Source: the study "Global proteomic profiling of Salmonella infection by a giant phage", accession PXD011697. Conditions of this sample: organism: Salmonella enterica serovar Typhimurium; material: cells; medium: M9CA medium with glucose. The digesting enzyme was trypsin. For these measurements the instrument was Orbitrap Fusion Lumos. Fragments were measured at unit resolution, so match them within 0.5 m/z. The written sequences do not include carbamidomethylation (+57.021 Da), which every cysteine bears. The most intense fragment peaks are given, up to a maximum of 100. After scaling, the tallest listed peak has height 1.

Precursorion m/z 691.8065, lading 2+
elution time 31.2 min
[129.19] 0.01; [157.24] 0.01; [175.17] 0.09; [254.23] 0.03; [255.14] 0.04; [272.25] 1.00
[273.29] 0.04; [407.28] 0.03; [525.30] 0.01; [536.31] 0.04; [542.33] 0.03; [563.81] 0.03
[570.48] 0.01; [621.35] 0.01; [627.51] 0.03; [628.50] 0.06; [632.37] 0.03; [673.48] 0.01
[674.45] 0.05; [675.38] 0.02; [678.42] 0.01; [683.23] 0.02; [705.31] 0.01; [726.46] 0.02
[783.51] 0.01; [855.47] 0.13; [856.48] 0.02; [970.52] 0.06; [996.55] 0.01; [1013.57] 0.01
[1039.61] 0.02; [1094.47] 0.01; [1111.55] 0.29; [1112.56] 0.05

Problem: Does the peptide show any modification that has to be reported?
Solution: Yes, list an acetaldehyde adduct on the N-terminus.

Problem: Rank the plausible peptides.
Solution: [+26.0157]-DDERYPGHDPR
Confidence in the match: 85%

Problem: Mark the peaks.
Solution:
  175.17 y1
  254.23 y2-H2O
  255.14 y2-NH3
  272.25 y2
  525.30 b4-NH3
  542.33 b4
  563.81 y9^2
  996.55 b8
  1094.47 b9-NH3
  1111.55 b9
  1112.56 b9+i

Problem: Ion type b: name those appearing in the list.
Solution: b4, b8 and b9.

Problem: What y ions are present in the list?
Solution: y1, y2 and y9.